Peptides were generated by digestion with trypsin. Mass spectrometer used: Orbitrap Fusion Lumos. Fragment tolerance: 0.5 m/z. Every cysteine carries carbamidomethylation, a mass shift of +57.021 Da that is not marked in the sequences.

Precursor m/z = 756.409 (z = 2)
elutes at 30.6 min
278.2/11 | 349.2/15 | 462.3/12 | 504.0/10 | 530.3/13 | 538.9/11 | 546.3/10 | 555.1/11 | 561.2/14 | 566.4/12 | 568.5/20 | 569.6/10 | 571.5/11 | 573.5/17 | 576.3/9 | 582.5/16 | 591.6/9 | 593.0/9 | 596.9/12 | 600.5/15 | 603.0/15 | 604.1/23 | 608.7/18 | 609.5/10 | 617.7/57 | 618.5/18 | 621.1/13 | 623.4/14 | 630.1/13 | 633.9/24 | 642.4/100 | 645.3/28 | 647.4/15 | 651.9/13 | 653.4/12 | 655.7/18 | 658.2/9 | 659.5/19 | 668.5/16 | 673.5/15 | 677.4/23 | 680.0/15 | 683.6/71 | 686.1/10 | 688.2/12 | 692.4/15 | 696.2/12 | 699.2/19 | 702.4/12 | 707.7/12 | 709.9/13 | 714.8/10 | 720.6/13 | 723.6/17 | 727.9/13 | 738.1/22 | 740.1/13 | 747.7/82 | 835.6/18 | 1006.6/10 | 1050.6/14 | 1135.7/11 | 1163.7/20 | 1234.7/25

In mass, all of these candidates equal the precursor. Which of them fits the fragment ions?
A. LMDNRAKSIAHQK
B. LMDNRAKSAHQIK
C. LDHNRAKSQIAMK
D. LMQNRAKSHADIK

Select C (LDHNRAKSQIAMK).

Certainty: 0.99
Ions assigned: y2 278.2; y3 349.2; y4 462.3; b11^2+ 617.7; y11^2+ 642.4; y6 677.4; b12^2+ 683.6; parent-H2O^2+ 747.7; b7 835.6; b9 1050.6; a10 1135.7; b10 1163.7; b11 1234.7